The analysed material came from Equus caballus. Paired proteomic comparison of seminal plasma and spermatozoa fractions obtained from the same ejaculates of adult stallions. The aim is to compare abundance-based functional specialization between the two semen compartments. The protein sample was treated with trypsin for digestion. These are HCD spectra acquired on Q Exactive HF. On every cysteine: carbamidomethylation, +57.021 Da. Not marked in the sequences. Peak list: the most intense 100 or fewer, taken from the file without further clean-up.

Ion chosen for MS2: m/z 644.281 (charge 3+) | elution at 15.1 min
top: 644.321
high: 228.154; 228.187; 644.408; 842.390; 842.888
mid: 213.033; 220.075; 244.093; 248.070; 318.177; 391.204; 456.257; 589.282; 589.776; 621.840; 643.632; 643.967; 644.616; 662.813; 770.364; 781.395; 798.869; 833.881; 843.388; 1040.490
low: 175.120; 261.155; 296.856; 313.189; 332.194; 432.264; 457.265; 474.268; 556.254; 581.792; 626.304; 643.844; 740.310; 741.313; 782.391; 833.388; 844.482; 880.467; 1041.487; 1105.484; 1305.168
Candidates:
1. SCSGSQFHCVHSTPPSR - almost certain, 99%
PTMs: only the fixed ones
Molecular formula: C78H119N27O27S2
Monoisotopic mass: 1929.8210 Da
Matched intensity: 34%
Backbone bonds with an ion: 10 of 16
Source protein: Low-density lipoprotein receptor-related protein 2 (LRP2, F6ZGI6)
Observed mass: 1929.821 Da
Interpreted peaks: 175.120 [y1+], 220.075 [a2+], 248.070 [b2+], 391.204 [y7++], 456.257 [y4+], 589.282 [y10++], 662.813 [y11++], 770.364 [y13++], 781.395 [y7+], 782.391 [y7+ iso1], 798.869 [y14++], 833.388 [y15-H2O++], 833.881 [y15-NH3++], 842.390 [y15++], 842.888 [y15++ iso1], 843.388 [y15++ iso2], 880.467 [y8+], 1040.490 [y9+], 1041.487 [y9+ iso1]